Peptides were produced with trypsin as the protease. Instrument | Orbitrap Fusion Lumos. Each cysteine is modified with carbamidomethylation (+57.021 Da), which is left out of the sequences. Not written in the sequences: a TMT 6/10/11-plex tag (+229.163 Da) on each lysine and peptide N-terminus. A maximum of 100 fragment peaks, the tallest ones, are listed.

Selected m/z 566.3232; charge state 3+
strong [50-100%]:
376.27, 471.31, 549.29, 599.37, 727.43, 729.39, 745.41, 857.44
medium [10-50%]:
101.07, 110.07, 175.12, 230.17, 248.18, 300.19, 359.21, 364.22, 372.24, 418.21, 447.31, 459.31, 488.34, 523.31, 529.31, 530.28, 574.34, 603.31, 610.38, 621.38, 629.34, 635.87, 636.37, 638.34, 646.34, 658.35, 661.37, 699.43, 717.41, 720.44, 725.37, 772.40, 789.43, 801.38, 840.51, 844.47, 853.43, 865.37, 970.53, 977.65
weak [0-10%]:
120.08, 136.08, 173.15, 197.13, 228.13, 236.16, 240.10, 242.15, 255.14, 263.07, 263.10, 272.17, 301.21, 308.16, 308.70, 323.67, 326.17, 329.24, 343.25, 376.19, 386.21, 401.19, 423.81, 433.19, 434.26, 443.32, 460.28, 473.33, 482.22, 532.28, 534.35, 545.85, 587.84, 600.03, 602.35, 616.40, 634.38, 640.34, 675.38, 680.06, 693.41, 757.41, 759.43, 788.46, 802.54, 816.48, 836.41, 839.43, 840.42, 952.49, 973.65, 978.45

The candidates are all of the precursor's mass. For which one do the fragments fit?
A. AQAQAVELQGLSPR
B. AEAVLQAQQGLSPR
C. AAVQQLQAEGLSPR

Candidate C: AAVQQLQAEGLSPR.

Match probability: 99%
Annotated peaks: 175.12 y1 +R, 272.17 y2 +P, 359.21 y3 +S, 529.31 y5 +GL, 658.35 y6 +E, 729.39 y7 +A, 857.44 y8 +Q, 970.53 y9 +L, 301.21 b1 +A, 372.24 b2 +A, 471.31 b3 +V, 599.37 b4 +Q, 727.43 b5 +Q, 840.51 b6 +L, 255.14 y2-17, 228.13 y4-17(2+), 640.34 y6-18, 839.43 y8-18, 840.42 y8-17, 443.32 a3, 699.43 a5, 101.07 Imm-Q, 230.17 intact tag